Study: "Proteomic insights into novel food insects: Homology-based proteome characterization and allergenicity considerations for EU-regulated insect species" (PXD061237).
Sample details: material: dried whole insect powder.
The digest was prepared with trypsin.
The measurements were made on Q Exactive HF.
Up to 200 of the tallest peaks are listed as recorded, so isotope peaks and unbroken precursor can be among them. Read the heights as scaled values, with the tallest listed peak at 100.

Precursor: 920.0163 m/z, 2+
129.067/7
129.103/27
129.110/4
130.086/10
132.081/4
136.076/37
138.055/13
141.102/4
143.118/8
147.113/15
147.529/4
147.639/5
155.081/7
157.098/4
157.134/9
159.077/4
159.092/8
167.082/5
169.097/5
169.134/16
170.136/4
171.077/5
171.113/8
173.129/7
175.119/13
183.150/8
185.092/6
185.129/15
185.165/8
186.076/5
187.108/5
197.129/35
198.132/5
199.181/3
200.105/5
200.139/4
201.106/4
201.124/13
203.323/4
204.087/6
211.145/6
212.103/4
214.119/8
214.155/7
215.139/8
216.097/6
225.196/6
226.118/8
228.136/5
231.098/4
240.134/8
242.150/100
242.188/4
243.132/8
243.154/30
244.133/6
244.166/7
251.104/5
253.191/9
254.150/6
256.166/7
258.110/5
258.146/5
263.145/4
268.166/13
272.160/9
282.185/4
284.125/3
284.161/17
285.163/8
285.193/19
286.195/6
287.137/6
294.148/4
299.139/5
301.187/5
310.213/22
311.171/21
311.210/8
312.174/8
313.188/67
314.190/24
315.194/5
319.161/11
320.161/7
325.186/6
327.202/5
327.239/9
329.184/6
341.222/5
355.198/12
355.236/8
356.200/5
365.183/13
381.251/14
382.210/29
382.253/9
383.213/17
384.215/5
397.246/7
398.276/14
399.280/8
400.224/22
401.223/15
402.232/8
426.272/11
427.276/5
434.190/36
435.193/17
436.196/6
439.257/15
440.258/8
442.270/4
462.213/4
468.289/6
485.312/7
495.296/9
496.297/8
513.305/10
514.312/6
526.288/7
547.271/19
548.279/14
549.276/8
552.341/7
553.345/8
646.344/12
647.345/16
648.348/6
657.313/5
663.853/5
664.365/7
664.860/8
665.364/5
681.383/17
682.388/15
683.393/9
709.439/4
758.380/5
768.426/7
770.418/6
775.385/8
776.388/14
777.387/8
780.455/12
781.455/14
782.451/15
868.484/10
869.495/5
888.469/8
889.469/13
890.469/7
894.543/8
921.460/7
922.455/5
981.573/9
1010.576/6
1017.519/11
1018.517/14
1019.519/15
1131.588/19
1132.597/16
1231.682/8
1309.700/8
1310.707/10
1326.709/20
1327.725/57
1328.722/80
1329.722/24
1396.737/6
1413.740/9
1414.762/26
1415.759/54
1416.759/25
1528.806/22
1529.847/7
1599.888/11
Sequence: AGLALSPVIELEVLDGDK
Match confidence: 0.99
Competing matches: n/a
PTMs: none
Calculated mass: 1838.0037 Da
Matched intensity: 36%
From protein: Fatty acid-binding protein, muscle (P41509)
Precursor neutral mass: 1838.018 Da
Residues whose order the peaks leave open: A1-G2, P7-I9, G16-D17
Explained peaks: y1 (147.113); y3 (319.161); y4 (434.190); y5 (547.271); y6 (646.344); y7 (775.385); y8 (888.469); y9 (1017.519); y12 (1326.709); y13 (1413.740); b2 (129.067); b3 (242.150); b4 (313.188); b5 (426.272); b6 (513.305); y1-H2O (129.103); y1-NH3 (130.086); y12-NH3 (1309.700); b6-H2O (495.296); a3 (214.155); a4 (285.193); a5 (398.276); a6 (485.312); int(ALS-H2O) (254.150); int(ALS) (272.160); int(SPV) (284.161); int(PVI) (310.213); int(GLAL) (355.236); int(LSPV) (397.246); int(PVIE) (439.257); int(PVIEL) (552.341); int(PVIELE) (681.383); b3 iso1 (243.154); a4 iso1 (286.195); b4 iso1 (314.190); b4 iso2 (315.194); a5 iso1 (399.280); b5 iso1 (427.276); y4 iso1 (435.193); y4 iso2 (436.196); int(PVIE) iso1 (440.258); b6 iso1 (514.312); int(PVIELE) iso1 (682.388); int(PVIELE) iso2 (683.393); y9 iso1 (1018.517); y9 iso2 (1019.519); y12-NH3 iso1 (1310.707)